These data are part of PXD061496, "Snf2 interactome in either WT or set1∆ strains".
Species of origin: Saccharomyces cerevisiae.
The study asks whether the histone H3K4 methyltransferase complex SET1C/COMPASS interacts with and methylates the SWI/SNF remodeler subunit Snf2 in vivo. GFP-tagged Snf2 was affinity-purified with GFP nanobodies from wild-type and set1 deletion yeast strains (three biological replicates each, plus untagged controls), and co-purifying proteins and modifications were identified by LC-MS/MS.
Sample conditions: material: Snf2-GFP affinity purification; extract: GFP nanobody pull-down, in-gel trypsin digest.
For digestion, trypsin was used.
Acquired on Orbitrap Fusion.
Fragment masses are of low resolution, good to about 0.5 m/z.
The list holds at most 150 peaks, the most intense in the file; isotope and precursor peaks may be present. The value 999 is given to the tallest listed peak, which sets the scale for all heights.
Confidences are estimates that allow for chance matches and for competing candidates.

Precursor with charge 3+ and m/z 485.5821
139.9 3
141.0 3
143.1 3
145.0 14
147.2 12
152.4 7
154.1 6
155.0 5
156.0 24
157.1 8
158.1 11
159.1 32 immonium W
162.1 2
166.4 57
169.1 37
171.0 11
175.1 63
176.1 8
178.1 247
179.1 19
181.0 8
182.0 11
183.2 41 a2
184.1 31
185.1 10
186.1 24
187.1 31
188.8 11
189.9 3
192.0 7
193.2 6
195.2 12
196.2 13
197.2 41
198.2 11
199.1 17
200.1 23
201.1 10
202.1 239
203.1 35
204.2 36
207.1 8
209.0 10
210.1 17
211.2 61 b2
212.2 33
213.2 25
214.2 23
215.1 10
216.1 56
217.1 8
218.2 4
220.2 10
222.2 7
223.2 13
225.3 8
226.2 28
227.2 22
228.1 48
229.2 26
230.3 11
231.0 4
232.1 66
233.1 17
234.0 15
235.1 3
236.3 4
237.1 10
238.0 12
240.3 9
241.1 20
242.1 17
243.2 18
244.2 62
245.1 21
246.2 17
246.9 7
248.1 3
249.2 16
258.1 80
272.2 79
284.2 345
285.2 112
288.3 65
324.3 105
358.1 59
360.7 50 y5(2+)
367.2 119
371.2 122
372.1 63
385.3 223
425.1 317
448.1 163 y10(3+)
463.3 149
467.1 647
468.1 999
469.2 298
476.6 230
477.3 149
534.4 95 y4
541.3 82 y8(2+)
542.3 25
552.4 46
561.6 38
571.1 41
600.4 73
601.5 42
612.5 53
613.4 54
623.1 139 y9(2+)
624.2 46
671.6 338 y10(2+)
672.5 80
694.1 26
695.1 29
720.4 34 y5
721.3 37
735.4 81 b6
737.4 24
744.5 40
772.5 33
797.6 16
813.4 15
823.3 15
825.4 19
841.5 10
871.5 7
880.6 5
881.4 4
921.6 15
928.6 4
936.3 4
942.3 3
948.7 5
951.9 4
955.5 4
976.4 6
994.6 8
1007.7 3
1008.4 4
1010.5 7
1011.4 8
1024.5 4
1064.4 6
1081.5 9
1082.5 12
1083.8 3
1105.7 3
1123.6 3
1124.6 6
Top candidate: LPYPTYWSD[Carbamidomethyl]KK
Confidence: outside chance, 30%
Next best: LPYPTYWSDK[Carbamidomethyl]K [outside chance, 5%]
The fragments leave the site open.
Measured neutral mass: 1453.724 Da